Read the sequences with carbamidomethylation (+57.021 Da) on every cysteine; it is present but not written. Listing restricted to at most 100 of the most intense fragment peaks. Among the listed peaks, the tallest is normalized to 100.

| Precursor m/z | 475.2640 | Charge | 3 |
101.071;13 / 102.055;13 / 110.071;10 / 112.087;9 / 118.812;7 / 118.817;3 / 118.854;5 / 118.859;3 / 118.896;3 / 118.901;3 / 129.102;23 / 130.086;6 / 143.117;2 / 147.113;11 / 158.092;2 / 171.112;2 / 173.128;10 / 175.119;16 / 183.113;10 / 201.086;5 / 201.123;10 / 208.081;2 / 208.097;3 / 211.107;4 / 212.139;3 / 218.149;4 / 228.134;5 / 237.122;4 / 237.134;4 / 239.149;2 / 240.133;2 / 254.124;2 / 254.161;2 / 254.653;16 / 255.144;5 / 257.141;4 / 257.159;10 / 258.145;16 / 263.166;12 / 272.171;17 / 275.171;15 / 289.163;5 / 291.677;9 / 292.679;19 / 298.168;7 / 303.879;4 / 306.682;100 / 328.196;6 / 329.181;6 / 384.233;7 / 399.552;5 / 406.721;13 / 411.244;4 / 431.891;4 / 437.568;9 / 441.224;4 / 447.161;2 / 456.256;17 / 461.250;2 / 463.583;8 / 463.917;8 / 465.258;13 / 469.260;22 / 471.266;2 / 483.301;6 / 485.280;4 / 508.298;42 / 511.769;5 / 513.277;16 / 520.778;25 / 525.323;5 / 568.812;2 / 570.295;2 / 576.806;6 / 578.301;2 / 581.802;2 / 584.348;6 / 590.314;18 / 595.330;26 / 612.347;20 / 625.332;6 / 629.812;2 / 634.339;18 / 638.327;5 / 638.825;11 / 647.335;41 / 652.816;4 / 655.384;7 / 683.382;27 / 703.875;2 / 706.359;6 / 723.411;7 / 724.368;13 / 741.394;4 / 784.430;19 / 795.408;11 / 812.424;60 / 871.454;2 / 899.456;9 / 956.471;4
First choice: LNREVAESPRPR [confident]
Elemental formula: C59H102N22O19 | Precursor mass error: +0.7 ppm | Share of listed intensity explained: 54% | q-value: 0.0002 | Organism: Homo sapiens | Precursor neutral mass: 1422.770 Da | Order not shown by the fragments: P9-R10
Fragment assignments: immonium E (102.055), immonium R-NH3 (112.087), internal VA-CO (143.117), y1-NH3 (158.092), internal VA (171.112), y1 (175.119), internal AE (201.086), b2-NH3 (211.107), b2 (228.134), y2-H2O (254.161), y4-NH3^2 (254.653), y2-NH3 (255.144), b4^2 (257.141), y4^2 (263.166), y2 (272.171), b5-NH3^2 (298.168), b3 (384.233), y10^3 (399.552), b7^2 (406.721), y3-NH3 (411.244), y11^3 (437.568), b8-H2O^2 (441.224), y8^2 (456.256), precursor-H2O^3 (469.260), a4 (485.280), y4-NH3 (508.298), y9-H2O^2 (511.769), b4 (513.277), y9^2 (520.778), y4 (525.323), b10^2 (576.806), a5 (584.348), y10-NH3^2 (590.314), b5 (612.347), b11^2 (625.332), y11-NH3^2 (647.335), a6 (655.384), b6 (683.382), y6-NH3 (724.368), y6 (741.394), a7 (784.430), b7-NH3 (795.408), b7 (812.424), b8 (899.456)

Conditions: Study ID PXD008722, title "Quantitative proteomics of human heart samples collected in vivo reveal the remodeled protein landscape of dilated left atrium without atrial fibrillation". The sample was taken from Homo sapiens. Recorded for this sample: material: right atrium biopsy; clinical group: mitral valve regurgitation; fraction: 9. The proteins had been digested by trypsin. Tandem mass spectra were obtained on Q Exactive by means of HCD fragmentation.